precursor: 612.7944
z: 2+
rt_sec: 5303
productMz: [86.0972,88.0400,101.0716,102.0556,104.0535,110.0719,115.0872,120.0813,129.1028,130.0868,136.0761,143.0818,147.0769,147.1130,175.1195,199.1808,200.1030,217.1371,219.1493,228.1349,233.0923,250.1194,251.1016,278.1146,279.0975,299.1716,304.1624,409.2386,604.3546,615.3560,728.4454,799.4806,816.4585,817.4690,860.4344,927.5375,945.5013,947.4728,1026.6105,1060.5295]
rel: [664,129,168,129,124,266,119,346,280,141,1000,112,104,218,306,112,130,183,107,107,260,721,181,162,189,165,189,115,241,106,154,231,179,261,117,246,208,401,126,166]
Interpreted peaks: 147.1130 = y1 | 860.4344 = y7 | 947.4728 = y8 | 278.1146 = b2 | 129.1028 = y1-H2O | 130.0868 = y1-NH3 | 250.1194 = a2 | 86.0972 = immonium L/I | 88.0400 = immonium D | 102.0556 = immonium E | 136.0761 = immonium Y
What it could be:
1. NYSEDLENLK | probable
Mods: none
Calculated mass: 1223.5670 Da
Error: +5.9 ppm
Matched intensity: 43%
Backbone bonds with an ion: 3 of 9
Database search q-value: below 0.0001
Protein match: Protein zwilch homolog (Zwilch, Q8R060)
Protein positions: 177-186
Protein's organism: Mus musculus
Measured neutral mass: 1223.574 Da
Likely also present: QAVQALQALQR, charge 2, m/z 613.36; its peaks: 175.1195 = y1 | 200.1030 = b2 | 299.1716 = b3 | 615.3560 = y5 | 728.4454 = y6 | 799.4806 = y7 | 927.5375 = y8 | 1026.6105 = y9

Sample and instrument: Organism of origin: Mus musculus. The protein sample was treated with trypsin for digestion. Instrument and fragmentation method: Q Exactive Plus, HCD.